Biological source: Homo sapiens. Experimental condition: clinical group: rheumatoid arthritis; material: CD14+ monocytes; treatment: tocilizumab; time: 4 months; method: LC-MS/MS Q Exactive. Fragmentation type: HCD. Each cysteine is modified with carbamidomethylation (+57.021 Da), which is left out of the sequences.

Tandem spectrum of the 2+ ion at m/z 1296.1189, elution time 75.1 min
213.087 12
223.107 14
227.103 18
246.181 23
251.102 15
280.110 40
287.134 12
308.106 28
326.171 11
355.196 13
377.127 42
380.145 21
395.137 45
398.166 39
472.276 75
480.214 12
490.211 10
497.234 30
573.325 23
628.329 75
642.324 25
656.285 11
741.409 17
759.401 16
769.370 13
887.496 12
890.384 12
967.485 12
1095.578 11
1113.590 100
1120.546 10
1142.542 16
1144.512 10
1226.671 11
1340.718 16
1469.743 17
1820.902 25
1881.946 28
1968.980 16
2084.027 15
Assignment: CFSIDSPDSLENIPEKWTPEVK (0.99)
Mods: only the fixed ones | Molecular formula: C115H175N27O39S | Mass error: -1.1 ppm | Backbone bonds with an ion: 13 of 21
Identified fragments: 213.087 [int. PD] | 227.103 [int. PE] | 246.181 [y2] | 280.110 [a2] | 308.106 [b2] | 326.171 [int. PEV] | 355.196 [int. PEK] | 377.127 [b3-H2O] | 395.137 [b3] | 472.276 [y4] | 490.211 [b4-H2O] | 573.325 [y5] | 642.324 [int. PEKWT] | 656.285 [int. PDSLEN] | 759.401 [y6] | 887.496 [y7] | 1095.578 [y9-H2O] | 1113.590 [y9] | 1226.671 [y10] | 1340.718 [y11] | 1881.946 [y16] | 1968.980 [y17] | 2084.027 [y18]